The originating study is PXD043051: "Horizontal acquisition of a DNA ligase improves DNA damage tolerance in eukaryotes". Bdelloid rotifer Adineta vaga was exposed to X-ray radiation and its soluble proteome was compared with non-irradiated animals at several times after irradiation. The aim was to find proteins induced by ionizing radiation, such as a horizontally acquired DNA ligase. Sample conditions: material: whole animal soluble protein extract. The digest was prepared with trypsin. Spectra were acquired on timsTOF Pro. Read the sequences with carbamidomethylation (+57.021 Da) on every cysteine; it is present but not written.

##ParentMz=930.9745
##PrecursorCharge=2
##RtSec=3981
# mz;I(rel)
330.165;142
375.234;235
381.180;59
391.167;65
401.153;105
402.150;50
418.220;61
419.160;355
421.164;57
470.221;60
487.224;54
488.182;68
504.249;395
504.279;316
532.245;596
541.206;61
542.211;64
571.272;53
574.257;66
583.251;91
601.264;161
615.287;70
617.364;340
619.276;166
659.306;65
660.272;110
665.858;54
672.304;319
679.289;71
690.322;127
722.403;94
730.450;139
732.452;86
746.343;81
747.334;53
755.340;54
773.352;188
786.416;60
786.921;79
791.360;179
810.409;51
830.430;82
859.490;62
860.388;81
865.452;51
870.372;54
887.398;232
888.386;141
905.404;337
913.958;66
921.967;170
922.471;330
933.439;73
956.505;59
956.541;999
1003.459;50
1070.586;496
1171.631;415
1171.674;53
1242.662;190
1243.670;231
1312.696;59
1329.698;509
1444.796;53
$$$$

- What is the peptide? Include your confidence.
  MASELSATNPDLIETLR
How sure: 99%

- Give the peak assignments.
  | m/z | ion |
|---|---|
| 859.490 | y7 |
| 956.541 | y8 |
| 1070.586 | y9 |
| 1171.631 | y10 |
| 1242.662 | y11 |
| 1329.698 | y12 |
| 786.416 | y14++ |
| 865.452 | y16++ |
| 419.160 | b4 |
| 532.245 | b5 |
| 619.276 | b6 |
| 791.360 | b8 |
| 905.404 | b9 |
| 401.153 | b4-H2O |
| 601.264 | b6-H2O |
| 672.304 | b7-H2O |
| 773.352 | b8-H2O |
| 887.398 | b9-H2O |
| 888.386 | b9-NH3 |
| 391.167 | a4 |
| 504.249 | a5 |
| 921.967 | precursor-H2O++ |
| 330.165 | internal SEL |
| 786.921 | y14++ isotope |
| 922.471 | precursor-H2O++ isotope |
| 1243.670 | y11 isotope |

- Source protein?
  SGTA homodimerisation domain-containing protein (EDS130_LOCUS119, A0A813MD24, Adineta ricciae), residues 291 to 307 (not unique: other genes encoding it, 1).

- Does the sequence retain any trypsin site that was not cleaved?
  There are none.

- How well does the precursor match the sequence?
  m/z calculated: 930.9722. Resulting error: +2.5 ppm.